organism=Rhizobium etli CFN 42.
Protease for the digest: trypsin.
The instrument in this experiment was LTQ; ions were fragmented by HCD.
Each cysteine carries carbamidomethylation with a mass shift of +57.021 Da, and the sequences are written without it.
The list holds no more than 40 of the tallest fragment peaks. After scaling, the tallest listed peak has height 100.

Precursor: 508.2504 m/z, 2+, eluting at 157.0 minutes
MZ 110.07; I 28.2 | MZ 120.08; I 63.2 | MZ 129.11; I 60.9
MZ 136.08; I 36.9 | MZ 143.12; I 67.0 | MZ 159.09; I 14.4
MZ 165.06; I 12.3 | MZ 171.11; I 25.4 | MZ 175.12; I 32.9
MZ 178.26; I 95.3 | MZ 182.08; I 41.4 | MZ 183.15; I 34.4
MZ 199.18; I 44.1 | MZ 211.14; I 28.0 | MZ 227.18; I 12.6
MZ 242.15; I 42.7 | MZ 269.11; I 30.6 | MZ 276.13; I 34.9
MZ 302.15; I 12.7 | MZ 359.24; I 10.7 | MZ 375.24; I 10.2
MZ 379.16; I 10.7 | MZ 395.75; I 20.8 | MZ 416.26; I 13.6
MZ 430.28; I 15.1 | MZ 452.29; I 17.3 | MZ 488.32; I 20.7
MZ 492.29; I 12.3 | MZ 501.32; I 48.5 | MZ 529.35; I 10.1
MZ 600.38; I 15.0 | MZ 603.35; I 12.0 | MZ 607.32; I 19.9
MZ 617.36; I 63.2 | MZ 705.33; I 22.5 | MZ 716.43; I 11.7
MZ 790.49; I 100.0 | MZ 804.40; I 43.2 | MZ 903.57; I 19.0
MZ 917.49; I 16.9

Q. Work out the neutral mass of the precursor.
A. Subtract 1.00728 from the m/z and multiply the result by 2: 1014.486 Da.

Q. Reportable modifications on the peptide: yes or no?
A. No, none.

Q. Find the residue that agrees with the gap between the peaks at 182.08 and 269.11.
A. The match is serine (S): gap 87.03, residue mass 87.03.

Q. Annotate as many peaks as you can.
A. imm. F 120.08, imm. Y 136.08, a2 143.12, b2 171.11, y1 182.08, b3 242.15, y2 269.11, int AMV 302.15, y3-H2O 379.16

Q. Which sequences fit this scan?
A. GIAMVFQSY, very likely, 90% / GLAMVFQSY, long shot, 5%

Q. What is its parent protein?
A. Probable sugar uptake ABC transporter, ATP-binding protein (RHE_PE00371, Q2K110), residues 76 to 84; the same sequence is also encoded elsewhere (other genes: 10).

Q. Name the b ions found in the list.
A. b2 and b3.